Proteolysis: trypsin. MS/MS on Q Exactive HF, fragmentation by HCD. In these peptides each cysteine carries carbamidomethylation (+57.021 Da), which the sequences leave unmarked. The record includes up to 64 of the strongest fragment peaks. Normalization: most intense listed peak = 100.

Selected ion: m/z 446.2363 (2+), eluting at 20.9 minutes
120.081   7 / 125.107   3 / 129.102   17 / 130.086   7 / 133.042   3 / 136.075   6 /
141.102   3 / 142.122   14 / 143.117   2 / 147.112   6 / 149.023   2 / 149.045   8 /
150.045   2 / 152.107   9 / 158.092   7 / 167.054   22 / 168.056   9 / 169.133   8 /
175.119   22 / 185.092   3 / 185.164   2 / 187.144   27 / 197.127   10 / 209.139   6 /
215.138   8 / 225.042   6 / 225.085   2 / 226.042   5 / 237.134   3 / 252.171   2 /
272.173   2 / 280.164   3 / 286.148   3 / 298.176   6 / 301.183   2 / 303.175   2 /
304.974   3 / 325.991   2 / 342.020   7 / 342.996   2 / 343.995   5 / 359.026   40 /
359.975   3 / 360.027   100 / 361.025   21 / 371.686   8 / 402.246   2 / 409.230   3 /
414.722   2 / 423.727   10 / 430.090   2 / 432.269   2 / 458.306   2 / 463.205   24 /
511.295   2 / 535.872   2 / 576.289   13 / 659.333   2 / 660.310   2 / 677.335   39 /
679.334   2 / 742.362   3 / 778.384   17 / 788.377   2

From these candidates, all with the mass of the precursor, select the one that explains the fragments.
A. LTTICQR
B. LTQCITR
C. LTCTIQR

(A)
Count the b and y ions that match: 7 for A, 4 for B and 5 for C.

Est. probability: 99%
Fragment ions: 677.335 y5; 187.144 a2; 463.205 y3; 175.119 y1; 778.384 y6; 576.289 y4; 197.127 b2-18; 215.138 b2; 158.092 y1-17; 298.176 b3-18; 286.148 y2-17; 133.042 imm C(cam); 660.310 y5-17; 303.175 y2